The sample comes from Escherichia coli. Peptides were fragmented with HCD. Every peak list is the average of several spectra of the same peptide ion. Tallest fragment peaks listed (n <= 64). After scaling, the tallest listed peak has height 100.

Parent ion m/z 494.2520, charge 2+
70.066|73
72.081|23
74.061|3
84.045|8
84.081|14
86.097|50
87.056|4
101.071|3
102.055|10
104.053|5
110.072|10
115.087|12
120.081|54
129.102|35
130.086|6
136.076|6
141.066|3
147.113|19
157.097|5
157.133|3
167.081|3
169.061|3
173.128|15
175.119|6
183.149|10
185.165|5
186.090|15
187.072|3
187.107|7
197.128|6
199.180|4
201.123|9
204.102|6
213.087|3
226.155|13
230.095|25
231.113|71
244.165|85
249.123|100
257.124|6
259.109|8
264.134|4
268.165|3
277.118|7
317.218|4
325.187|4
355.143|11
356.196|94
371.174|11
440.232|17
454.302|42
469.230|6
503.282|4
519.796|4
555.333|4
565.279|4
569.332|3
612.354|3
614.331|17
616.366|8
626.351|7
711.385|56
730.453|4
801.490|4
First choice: EFPC(+57.02)PIPK
Certainty: firm, 99%
Other possibilities: -
Modified residues: carbamidomethylation on C4 | Theoretical neutral mass: 986.4895 Da | Explained intensity: 67% | Bond coverage: 5 of 7 | Taxon: Escherichia coli | Order not fixed by the main ion series: E1-F2, P5-I6
Labelled peaks:
70.066|73 (immonium P)
72.081|23 (?)
74.061|3 (?)
84.045|8 (immonium E-H2O)
84.081|14 (immonium K-NH3)
86.097|50 (immonium L/I)
87.056|4 (?)
101.071|3 (?)
102.055|10 (a1)
104.053|5 (?)
110.072|10 (?)
115.087|12 (?)
120.081|54 (immonium F)
129.102|35 (y1-H2O)
130.086|6 (y1-NH3)
136.076|6 (?)
141.066|3 (?)
147.113|19 (y1)
157.097|5 (?)
157.133|3 (?)
167.081|3 (?)
169.061|3 (?)
173.128|15 (?)
175.119|6 (?)
183.149|10 (?)
185.165|5 (?)
186.090|15 (?)
187.072|3 (?)
187.107|7 (?)
197.128|6 (?)
199.180|4 (?)
201.123|9 (?)
204.102|6 (?)
213.087|3 (?)
226.155|13 (y2-H2O)
230.095|25 (?)
231.113|71 (?)
244.165|85 (y2)
249.123|100 (a2)
257.124|6 (?)
259.109|8 (b2-H2O)
264.134|4 (?)
268.165|3 (?)
277.118|7 (b2)
317.218|4 (?)
325.187|4 (?)
355.143|11 (int(PC(+57.02)P))
356.196|94 (y6²⁺)
371.174|11 (int(C(+57.02)PI))
440.232|17 (?)
454.302|42 (y4)
469.230|6 (?)
503.282|4 (?)
519.796|4 (?)
555.333|4 (?)
565.279|4 (int(PC(+57.02)PIP))
569.332|3 (?)
612.354|3 (?)
614.331|17 (y5)
616.366|8 (?)
626.351|7 (?)
711.385|56 (y6)
730.453|4 (?)
801.490|4 (?)